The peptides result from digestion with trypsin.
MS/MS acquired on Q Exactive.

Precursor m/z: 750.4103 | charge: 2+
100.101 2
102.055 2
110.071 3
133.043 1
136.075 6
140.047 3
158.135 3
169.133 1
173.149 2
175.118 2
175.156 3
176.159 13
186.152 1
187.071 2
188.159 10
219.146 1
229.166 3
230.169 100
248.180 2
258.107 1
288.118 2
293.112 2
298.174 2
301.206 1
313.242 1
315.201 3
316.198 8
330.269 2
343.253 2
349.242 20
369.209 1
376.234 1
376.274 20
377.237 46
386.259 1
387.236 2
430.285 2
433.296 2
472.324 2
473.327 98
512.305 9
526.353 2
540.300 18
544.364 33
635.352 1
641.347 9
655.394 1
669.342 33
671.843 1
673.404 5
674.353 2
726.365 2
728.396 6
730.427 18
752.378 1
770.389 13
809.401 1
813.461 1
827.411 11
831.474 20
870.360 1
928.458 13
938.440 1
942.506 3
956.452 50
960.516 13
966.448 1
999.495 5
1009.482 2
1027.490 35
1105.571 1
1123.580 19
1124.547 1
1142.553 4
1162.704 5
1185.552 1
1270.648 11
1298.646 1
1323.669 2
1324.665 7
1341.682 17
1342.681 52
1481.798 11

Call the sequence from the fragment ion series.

The precursor m/z of 750.4103 at charge 2+ translates to a neutral mass of 1498.806 Da.

Series: y; read from: C-terminus; start: water plus a proton (19.018):
y1 376.274: +357.256 = K(+229.16)
y2 473.327: +97.053 = P
y3 544.364: +71.037 = A
y4 673.404: +129.040 = E
y5 730.427: +57.023 = G
y6 831.474: +101.047 = T
y7 960.516: +129.042 = E
y8 1123.580: +163.064 = Y
Delta mass, final y ion to intact peptide (MH+): 376.23 = F with the terminal +229.16

b series, reading in from the N-terminus, initial value a proton (1.007):
b1 377.237: +376.230 = F with the terminal +229.16
b2 540.300: +163.063 = Y
b3 669.342: +129.042 = E
b4 770.389: +101.047 = T
b5 827.411: +57.022 = G
b6 956.452: +129.041 = E
b7 1027.490: +71.038 = A
b8 1124.547: +97.057 = P
From the end of the b ladder to the whole peptide (MH+, less water): 357.26 = K(+229.16)

Answer: the peptide is [TMT6plex]-FYETGEAPK[TMT6plex], with calculated mass 1498.807 Da.

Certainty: 0.99
Matched peaks: 376.274 = y1 | 473.327 = y2 | 544.364 = y3 | 673.404 = y4 | 730.427 = y5 | 831.474 = y6 | 960.516 = y7 | 1123.580 = y8 | 377.237 = b1 | 540.300 = b2 | 669.342 = b3 | 770.389 = b4 | 827.411 = b5 | 956.452 = b6 | 1027.490 = b7 | 1124.547 = b8 | 526.353 = y3-H2O | 655.394 = y4-H2O | 813.461 = y6-H2O | 942.506 = y7-H2O | 1105.571 = y8-H2O | 752.378 = b4-H2O | 809.401 = b5-H2O | 938.440 = b6-H2O | 1009.482 = b7-H2O | 349.242 = a1 | 512.305 = a2 | 641.347 = a3 | 928.458 = a6 | 999.495 = a7 | 187.071 = int GE | 258.107 = int GEA | 288.118 = int ETG | 293.112 = int YE | 102.055 = immonium E | 136.075 = immonium Y | 230.169 = whole tag